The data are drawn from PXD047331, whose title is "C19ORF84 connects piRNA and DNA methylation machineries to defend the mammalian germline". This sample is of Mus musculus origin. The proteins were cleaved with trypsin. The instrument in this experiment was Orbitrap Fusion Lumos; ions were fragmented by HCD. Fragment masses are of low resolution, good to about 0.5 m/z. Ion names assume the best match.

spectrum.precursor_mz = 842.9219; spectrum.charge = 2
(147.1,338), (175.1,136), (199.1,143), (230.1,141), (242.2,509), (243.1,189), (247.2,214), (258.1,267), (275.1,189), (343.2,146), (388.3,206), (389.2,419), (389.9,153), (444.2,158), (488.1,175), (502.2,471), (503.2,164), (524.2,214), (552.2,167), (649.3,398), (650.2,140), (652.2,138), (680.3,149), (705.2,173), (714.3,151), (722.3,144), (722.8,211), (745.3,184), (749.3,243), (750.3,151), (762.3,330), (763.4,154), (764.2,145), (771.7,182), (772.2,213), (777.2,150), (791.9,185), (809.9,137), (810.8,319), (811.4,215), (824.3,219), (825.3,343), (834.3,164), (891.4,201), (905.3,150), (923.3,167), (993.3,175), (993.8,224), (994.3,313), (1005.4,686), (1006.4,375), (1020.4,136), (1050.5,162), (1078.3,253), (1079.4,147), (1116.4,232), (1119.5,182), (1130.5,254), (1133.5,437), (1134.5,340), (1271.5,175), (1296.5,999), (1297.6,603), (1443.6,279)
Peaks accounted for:
y1: 147.1
y2: 275.1
y3: 388.3
y4: 502.2
y5: 649.3
y6: 762.3
y7: 891.4
y8: 1005.4
y9: 1133.5
y10: 1296.5
y11: 1443.6
y11^2+: 722.3
b3: 242.2
b4: 389.2
b5: 552.2
b6: 680.3
b8: 923.3
y2-NH3: 258.1
y6-NH3: 745.3
y9-NH3: 1116.4
b7-NH3: 777.2
b8-H2O: 905.3
a5: 524.2
a6: 652.2
y5 13C: 650.2
y6 13C: 763.4
y8 13C: 1006.4
y9 13C: 1134.5
Leading candidate: AAVM[Oxidation]YQNELFNLQK
Estimated confidence: 99%
Other candidates: none in contention
Modified residues: oxidation on M4
Molecular formula: C75H117N19O23S
Precursor error: +0.1 ppm
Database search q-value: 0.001
Protein's organism: Mus musculus
Precursor neutral mass: 1683.829 Da
Order taken from the database: A1-V3